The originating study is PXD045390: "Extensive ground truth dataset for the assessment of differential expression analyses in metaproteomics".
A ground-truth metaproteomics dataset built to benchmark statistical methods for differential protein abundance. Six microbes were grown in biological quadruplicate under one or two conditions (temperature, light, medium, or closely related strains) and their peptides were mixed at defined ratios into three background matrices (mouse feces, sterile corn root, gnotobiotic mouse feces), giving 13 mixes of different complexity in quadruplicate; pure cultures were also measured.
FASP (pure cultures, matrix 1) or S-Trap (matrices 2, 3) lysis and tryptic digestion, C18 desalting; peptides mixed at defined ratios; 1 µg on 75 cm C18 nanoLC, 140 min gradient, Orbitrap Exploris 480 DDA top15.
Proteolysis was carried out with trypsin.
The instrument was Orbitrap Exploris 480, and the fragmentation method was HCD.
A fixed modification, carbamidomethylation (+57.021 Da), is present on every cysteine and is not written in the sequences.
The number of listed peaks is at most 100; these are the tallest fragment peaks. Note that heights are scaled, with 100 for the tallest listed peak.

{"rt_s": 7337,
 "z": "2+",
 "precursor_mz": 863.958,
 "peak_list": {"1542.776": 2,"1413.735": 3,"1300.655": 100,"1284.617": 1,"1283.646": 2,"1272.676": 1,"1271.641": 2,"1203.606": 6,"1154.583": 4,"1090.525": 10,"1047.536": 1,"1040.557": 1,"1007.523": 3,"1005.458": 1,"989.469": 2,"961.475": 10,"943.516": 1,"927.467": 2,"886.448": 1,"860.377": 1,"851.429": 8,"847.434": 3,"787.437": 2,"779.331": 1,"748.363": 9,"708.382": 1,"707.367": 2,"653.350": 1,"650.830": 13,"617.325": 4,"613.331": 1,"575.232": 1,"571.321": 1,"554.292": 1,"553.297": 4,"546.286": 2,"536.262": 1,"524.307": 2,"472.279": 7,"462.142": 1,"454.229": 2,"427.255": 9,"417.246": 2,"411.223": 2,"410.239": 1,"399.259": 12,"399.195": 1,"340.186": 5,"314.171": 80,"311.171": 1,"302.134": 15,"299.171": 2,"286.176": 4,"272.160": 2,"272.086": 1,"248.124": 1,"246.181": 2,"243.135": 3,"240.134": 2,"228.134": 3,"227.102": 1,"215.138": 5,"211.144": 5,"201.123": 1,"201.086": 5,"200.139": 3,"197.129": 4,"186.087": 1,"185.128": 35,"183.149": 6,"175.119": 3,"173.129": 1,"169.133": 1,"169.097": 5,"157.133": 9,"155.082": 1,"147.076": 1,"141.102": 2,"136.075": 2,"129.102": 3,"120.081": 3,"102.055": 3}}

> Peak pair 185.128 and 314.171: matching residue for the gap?
The gap equals 129.043 and corresponds to glutamate (E), which has a residue mass of 129.043.

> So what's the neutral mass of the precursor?
Multiplying (m/z − 1.00728) by 2 gives a neutral mass of 1725.901 Da.

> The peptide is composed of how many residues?
Its length is 15 residues.

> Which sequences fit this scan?
IAEIPLENVMAELER - 0.99

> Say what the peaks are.
175.119 [y1 +R]; 417.246 [y3 +LE]; 546.286 [y4 +E]; 617.325 [y5 +A]; 748.363 [y6 +M]; 847.434 [y7 +V]; 961.475 [y8 +N]; 1090.525 [y9 +E]; 1203.606 [y10 +L]; 1300.655 [y11 +P]; 650.830 [y11²⁺]; 1413.735 [y12 +I]; 707.367 [y12²⁺]; 1542.776 [y13 +E]; 185.128 [b2 +IA]; 314.171 [b3 +E]; 427.255 [b4 +I]; 524.307 [b5 +P]; 157.133 [a2]; 286.176 [a3]; 399.259 [a4]; 183.149 [int IP-CO]; 201.086 [int AE]; 211.144 [int IP]; 215.138 [int EI-CO]; 243.135 [int EI]; 340.186 [int EIP]; 411.223 [int AEIP]; 454.229 [int PLEN]; 553.297 [int PLENV]; 102.055 [imm(E)]
Another precursor seems to contribute: DSSGDLFGVPM[Oxidation]EAFLK [z=2] - 575.232 [b6]; 851.429 [y7]; 1007.523 [y9]; 1154.583 [y10]